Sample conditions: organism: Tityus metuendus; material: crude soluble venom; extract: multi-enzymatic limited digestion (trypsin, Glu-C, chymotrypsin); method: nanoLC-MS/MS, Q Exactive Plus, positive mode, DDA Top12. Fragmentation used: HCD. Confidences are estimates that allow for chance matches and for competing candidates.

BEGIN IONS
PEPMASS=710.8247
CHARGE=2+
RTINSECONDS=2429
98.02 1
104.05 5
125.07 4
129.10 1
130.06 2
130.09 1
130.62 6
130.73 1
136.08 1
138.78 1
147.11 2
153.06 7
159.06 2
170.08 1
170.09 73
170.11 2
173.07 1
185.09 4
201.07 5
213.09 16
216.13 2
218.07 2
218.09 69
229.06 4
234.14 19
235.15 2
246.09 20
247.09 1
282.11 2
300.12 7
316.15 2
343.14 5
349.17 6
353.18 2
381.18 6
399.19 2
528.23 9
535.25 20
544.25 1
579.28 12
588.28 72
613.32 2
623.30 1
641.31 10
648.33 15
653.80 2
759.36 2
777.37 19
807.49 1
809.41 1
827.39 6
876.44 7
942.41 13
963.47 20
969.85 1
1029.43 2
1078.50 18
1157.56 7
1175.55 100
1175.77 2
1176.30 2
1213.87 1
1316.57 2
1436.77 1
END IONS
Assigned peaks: y10 1175.55, y10++ 588.28, a2 218.09, b2 246.09, y4 535.25, y8 963.47, y6 777.37, y2 234.14, y9 1078.50, internal PD 213.09, y5 648.33, y10-H2O++ 579.28, internal PDSVEI 641.31, internal PDSVE 528.23, internal PDS 300.12, y7 876.44, y3 349.17, imm M 104.05, b3 343.14, internal PD-CO 185.09, b2-NH3 229.06, y6-H2O 759.36, internal PDS-H2O 282.11, y1 147.11, y11++ 653.80, y2-H2O 216.13, internal PDSV 399.19, internal SVE 316.15, y1-H2O 129.10, y1-NH3 130.09
Sequences that fit:
1) NMPDSVEIWDSK	almost certain
Modified residues: none
Calculated monoisotopic mass: 1419.6340 Da
Explained intensity: 74%
Measured neutral mass: 1419.635 Da